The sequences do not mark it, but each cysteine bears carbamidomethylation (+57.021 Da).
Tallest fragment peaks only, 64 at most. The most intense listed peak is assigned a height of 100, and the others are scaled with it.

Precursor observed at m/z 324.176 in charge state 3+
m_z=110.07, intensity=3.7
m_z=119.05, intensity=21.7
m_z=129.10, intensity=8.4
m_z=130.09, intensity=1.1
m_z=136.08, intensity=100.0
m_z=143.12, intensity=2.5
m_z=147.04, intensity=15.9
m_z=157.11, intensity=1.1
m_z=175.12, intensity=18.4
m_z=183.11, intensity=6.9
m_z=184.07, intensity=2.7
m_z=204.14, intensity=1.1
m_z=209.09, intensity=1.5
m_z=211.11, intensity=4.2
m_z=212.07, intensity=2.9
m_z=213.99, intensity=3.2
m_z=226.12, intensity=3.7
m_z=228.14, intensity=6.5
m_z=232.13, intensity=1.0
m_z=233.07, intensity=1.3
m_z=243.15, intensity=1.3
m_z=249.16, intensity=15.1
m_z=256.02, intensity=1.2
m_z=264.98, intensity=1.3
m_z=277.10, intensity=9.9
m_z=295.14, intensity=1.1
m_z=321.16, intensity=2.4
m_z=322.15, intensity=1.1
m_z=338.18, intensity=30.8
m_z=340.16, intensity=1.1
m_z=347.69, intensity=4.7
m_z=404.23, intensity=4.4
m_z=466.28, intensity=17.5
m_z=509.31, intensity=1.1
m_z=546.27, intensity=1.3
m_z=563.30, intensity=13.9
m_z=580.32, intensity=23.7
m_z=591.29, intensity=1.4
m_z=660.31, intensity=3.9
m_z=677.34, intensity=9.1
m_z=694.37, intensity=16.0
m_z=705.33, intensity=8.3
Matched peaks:
175.12 → y(1)+ +R
338.18 → y(2)+ +Y
466.28 → y(3)+ +K
580.32 → y(4)+ +N
694.37 → y(5)+ +N
347.69 → y(5)++
404.23 → y(6)++ +L
157.11 → y(1)-H2O+
321.16 → y(2)-NH3+
563.30 → y(4)-NH3+
677.34 → y(5)-NH3+
249.16 → a(2)+
228.14 → internal LN
243.15 → internal NK
136.08 → imm Y
Possible sequences:
  YLNNKYR, 0.99
Mods: none
Theoretical neutral mass: 969.5032 Da
Cleavages seen: 6 of 6
Source protein: Retinoid isomerohydrolase (RPE65, Q16518)
Position in protein: 299-305
Organism: Homo sapiens

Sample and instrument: Sample source (organism): Homo sapiens. The protease used was trypsin. Fragmentation technique: HCD.